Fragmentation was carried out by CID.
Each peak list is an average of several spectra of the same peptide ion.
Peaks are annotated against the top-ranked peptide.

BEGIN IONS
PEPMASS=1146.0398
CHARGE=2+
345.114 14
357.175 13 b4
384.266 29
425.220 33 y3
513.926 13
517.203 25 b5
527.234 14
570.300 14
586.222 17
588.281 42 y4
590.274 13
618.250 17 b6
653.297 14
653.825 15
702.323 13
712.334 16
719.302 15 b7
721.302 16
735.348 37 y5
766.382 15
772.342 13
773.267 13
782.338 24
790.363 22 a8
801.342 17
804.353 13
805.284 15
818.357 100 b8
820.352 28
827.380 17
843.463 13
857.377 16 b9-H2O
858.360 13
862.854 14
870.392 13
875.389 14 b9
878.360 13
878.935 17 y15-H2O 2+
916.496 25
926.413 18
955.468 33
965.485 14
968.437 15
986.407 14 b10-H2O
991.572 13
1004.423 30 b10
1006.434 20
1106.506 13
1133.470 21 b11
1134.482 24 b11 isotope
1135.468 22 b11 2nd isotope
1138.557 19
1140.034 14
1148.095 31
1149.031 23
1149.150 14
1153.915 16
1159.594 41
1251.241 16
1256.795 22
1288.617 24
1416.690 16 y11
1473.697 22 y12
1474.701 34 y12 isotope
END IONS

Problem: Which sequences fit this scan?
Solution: GGLEC(cam)TTVGEEPVNLFYMFK
Reliability: firm, 99%

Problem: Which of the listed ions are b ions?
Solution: b4, b5, b6, b7, b8, b9, b10 and b11.

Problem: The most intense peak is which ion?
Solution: At m/z 818.357: b8, corresponding to the first 8 residues (GGLECTTV), charge 1+.

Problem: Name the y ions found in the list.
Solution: y3, y4, y5, y11 and y12.

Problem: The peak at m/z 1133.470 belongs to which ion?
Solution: That's b11 at m/z 1133.470, in other words the first 11 residues (GGLECTTVGEE), charge 1+.